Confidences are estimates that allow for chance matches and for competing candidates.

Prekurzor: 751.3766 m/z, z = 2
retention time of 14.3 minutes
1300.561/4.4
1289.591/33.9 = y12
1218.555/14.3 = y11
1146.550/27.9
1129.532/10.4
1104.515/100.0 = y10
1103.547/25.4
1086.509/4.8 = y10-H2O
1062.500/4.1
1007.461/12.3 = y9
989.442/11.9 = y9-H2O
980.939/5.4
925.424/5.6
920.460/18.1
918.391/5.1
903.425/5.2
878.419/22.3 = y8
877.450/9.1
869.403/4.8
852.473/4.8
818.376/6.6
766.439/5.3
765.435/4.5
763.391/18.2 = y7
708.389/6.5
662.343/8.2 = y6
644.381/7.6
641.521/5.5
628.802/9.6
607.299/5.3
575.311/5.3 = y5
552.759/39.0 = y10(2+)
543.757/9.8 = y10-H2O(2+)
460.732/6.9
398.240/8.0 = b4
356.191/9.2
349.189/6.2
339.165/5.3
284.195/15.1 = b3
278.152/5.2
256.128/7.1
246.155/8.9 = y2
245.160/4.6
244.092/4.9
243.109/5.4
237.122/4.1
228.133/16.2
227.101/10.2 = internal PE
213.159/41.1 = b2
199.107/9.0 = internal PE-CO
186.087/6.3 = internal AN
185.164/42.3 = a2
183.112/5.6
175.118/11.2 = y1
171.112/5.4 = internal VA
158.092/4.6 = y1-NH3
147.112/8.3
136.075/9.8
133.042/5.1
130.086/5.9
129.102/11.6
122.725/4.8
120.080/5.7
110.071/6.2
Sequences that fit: {"IVANPEDTSSLEAR": "99%"}
Theoretical neutral mass: 1500.7420 Da
Precursor error: -2.2 ppm
Intensity explained: 58%
Bonds covered: 10 of 13
Neutral mass: 1500.739 Da
Stretches of unproven order: I1-V2, S10-E12

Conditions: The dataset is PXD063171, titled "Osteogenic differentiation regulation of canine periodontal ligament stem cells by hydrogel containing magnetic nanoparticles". Sample species: Canis lupus lupus. Experimental condition: material: periodontal ligament stem cells. The peptides come from proteins digested with trypsin. Acquisition was done on Q Exactive.